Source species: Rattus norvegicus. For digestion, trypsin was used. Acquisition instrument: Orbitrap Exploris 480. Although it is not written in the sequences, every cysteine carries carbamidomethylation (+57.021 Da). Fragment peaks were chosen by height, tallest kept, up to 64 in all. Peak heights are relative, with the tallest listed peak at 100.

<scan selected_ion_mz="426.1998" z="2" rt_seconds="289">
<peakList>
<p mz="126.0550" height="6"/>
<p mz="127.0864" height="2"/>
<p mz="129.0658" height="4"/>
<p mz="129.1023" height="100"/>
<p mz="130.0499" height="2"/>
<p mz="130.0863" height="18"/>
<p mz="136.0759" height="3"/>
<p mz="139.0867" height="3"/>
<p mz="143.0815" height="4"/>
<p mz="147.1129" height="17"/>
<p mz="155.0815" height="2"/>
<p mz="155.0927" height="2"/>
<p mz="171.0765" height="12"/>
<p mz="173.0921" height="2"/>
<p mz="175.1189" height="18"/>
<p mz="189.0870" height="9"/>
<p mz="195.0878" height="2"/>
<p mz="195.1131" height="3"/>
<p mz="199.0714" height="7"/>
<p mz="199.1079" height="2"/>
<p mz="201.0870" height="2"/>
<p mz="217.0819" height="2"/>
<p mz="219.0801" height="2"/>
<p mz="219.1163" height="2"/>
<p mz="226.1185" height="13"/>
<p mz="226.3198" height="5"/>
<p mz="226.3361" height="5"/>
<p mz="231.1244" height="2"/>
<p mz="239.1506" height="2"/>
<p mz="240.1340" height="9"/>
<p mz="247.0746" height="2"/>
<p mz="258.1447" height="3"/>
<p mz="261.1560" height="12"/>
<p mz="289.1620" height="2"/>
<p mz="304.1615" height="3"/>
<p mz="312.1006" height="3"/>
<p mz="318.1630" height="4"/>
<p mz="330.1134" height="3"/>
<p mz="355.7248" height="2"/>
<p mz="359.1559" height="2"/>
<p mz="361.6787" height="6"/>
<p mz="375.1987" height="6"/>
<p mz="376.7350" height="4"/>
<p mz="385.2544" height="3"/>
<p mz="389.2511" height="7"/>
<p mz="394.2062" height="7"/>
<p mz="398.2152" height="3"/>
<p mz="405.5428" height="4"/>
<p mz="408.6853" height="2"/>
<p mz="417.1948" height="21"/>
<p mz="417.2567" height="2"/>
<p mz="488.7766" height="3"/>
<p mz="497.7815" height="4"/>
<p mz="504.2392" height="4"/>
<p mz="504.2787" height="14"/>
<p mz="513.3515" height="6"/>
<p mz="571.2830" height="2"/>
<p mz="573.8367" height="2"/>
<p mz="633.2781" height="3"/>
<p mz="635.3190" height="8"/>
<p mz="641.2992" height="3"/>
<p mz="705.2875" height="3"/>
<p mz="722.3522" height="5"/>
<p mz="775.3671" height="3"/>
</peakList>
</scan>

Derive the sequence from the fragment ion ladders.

Precursor at m/z 426.1998 and 2+, hence neutral mass 850.385 Da.

The y-ion series, read from the C-terminus, with a start of 19.018 (water plus a proton):
y1 147.1129: +128.0951 = K
y2 261.1560: +114.0431 = N
y3 389.2511: +128.0951 = K
y4 504.2787: +115.0276 = D
y5 635.3190: +131.0403 = M
y6 722.3522: +87.0332 = S
Delta mass, final y ion to intact peptide (MH+): 129.04 = E

b series from the N-terminal end, starting value H+ (1.007):
b2 217.0819: +216.0746 = perhaps D + T, or E + S (order unknown)
b? 705.2875: +488.2056 = a gap (residues unknown)
Spacing between the final b ion and MH+ minus water: 128.09 = K

The match is the peptide ESMDKNK. Its calculated mass is 850.385 Da.

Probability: 99%
Identified fragments: 129.1023 y1-H2O | 130.0863 y1-NH3 | 147.1129 y1 | 189.0870 a2 | 199.0714 b2-H2O | 217.0819 b2 | 261.1560 y2 | 318.1630 y5++ | 330.1134 b3-H2O | 361.6787 y6++ | 389.2511 y3 | 417.1948 precursor-H2O++ | 504.2787 y4 | 635.3190 y5 | 705.2875 b6 | 722.3522 y6